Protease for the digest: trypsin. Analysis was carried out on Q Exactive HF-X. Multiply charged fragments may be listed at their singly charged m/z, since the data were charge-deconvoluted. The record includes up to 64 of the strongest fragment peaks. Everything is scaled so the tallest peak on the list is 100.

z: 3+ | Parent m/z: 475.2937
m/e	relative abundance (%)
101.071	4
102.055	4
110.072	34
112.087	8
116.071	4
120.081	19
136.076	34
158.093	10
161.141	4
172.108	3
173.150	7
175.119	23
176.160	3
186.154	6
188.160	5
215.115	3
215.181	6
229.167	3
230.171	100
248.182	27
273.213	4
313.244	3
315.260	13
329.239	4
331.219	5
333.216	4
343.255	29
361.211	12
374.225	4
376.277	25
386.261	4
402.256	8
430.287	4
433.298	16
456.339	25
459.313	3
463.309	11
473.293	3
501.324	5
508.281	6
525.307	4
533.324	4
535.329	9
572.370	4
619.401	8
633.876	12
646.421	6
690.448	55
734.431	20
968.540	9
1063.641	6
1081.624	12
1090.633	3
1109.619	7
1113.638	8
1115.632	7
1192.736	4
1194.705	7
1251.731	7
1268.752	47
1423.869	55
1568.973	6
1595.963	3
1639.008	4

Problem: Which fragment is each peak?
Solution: imm(R-17) 112.087 | imm(Y) 136.076 | y1-17 158.093 | y1 175.119 | y2-17 215.115 | whole tag 230.171 | a1 315.260 | b1 343.255 | y7(3+) 361.211 | b2 456.339 | y3-17 572.370 | b3 619.401 | y4 690.448 | b4 734.431 | y6 968.540 | y7 1081.624 | b6 1192.736 | precursor 1423.869

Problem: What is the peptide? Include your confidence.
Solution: [TMT6plex]-LIYDTK[TMT6plex]GR
Estimated confidence: 0.99
Other contenders: none found